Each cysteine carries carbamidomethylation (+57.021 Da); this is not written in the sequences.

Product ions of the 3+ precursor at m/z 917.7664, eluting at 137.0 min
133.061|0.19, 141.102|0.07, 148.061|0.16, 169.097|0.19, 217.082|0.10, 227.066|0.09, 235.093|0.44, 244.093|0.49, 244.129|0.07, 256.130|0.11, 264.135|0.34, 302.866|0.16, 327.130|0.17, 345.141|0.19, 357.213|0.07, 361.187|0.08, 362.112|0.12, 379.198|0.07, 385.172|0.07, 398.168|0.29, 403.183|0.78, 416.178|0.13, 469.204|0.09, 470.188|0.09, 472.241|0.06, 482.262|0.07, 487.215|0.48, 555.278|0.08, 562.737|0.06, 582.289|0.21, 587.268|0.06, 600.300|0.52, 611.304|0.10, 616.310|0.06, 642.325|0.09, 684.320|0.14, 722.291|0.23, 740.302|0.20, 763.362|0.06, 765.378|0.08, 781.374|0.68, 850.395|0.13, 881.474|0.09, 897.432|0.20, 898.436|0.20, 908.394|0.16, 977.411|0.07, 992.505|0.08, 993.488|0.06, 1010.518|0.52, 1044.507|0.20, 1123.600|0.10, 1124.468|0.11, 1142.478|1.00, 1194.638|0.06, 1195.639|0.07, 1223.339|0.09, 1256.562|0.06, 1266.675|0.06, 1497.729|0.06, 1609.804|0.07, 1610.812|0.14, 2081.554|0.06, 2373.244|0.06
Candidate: DQTAALPLAAEETANLPPS(ph)PPPSPASE (weak, 55%) or DQTAALPLAEAETANLPPS(ph)PPPSPASE (weak, 45%)
Observed mass: 2750.277 Da
Fragment annotation (first sequence):
141.102 internal-PA-28
148.061 y1
169.097 internal-PA
217.082 y2-18
227.066 b2-17
235.093 y2
244.093 b2
244.129 internal-TAA
256.130 internal-SPA
327.130 b3-18
345.141 b3
357.213 internal-TAAL
362.112 internal-PPS(ph)
379.198 internal-PPPS
385.172 y4-18
398.168 b4-18
403.183 y4
416.178 b4
469.204 b5-18
470.188 b5-17
482.262 internal-PLAAE
487.215 b5
582.289 b6-18
587.268 y6
600.300 b6
611.304 internal-PLAAEE
684.320 y7
763.362 y8-18
781.374 y8
850.395 y9-98
881.474 b9
1044.507 y11-98
1124.468 y11-18
1142.478 y11
1609.804 b16

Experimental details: This one is from Homo sapiens. Sample conditions: material: brain tissue, entorhinal cortex; clinical group: Alzheimer's disease (Braak stage III-IV); extract: Fe(III)-IMAC phosphopeptide enrichment. Digestion was done with trypsin. MS/MS on Q Exactive HF, fragmentation by HCD.